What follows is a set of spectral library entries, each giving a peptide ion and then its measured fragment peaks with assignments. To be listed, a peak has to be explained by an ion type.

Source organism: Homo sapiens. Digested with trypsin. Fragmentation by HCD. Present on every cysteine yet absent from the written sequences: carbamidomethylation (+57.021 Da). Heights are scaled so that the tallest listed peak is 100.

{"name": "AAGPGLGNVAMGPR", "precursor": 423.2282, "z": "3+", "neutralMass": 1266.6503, "productMz": [460.237, 531.275, 329.195, 638.331, 312.168, 255.147, 621.302, 467.265, 115.088, 737.401, 127.087, 801.409, 155.083, 443.210, 226.120, 325.189, 143.083, 175.120, 620.320, 630.346, 212.105, 971.508, 172.072, 172.109, 354.180, 175.091, 538.302, 272.174, 506.273, 268.167, 285.156, 158.094, 112.088, 200.105, 203.087], "y": [100, 72, 43, 18, 17, 15, 14, 13, 13, 12, 11, 11, 10, 10, 10, 9, 9, 8, 8, 8, 7, 6, 6, 6, 6, 4, 4, 4, 3, 3, 2, 2, 2, 2, 1], "annotation": ["y4", "y5", "y3", "b8", "y3-NH3", "y2-NH3", "b8-NH3", "b6", "a2", "b9", "internal-GP-CO", "y8", "internal-GP", "y4-NH3", "internal-AGP", "internal-GPGL", "b2", "y1", "b8-H2O", "y6", "internal-GPG", "y10", "internal-GN", "a3", "b5", "internal-AM-CO", "internal-PGLGNV", "y2", "b7-H2O", "internal-PGL", "internal-LGN", "y1-NH3", "imm(R-NH3)", "b3", "internal-AM"]}
Estimated probability: 99%

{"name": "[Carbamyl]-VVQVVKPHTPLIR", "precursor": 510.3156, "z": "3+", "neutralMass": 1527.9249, "productMz": [833.499, 228.134, 143.082, 498.340, 635.885, 417.253, 171.149, 327.203, 175.119, 961.593, 481.300, 408.248, 1060.662, 599.387, 200.139, 736.446, 242.150, 228.171, 235.119, 580.369, 635.392, 644.398, 368.727, 815.488, 199.144, 693.932, 401.287, 530.834, 1159.728, 359.721, 288.203, 370.209, 472.294, 816.475, 271.177], "y": [100, 34, 29, 28, 22, 22, 20, 18, 15, 15, 14, 14, 14, 14, 11, 11, 11, 10, 10, 10, 9, 8, 8, 8, 8, 7, 6, 5, 4, 4, 4, 3, 3, 3, 2], "annotation": ["y7", "internal-VQ", "b1", "y4", "y11-NH3^2+", "y7^2+", "internal-VV-CO", "internal-VQV", "y1", "y8", "y8^2+", "y7-H2O^2+", "y9", "y5", "internal-VQ-CO", "y6", "b2", "internal-VK", "internal-PH", "y10^2+", "y11-H2O^2+", "y11^2+", "y6^2+", "y7-H2O", "internal-VV", "y12^2+", "y3", "y9^2+", "y10", "y6-H2O^2+", "y2", "b3", "y8-H2O^2+", "y7-NH3", "y2-NH3"]}
Estimated probability: 99%

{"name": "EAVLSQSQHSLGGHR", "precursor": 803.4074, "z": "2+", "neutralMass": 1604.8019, "productMz": [794.398, 1193.588, 978.482, 626.336, 300.155, 763.392, 201.086, 597.293, 653.835, 1106.555, 426.219, 703.368, 175.119, 1306.666, 539.300, 173.092], "y": [100, 78, 63, 47, 46, 43, 43, 40, 35, 33, 31, 28, 16, 15, 11, 6], "annotation": ["precursor-H2O^2+", "y11", "y9", "y6", "b3", "y7", "b2", "y11^2+", "y12^2+", "y10", "y4", "y13^2+", "y1", "y12", "y5", "a2"]}
Estimated probability: 99%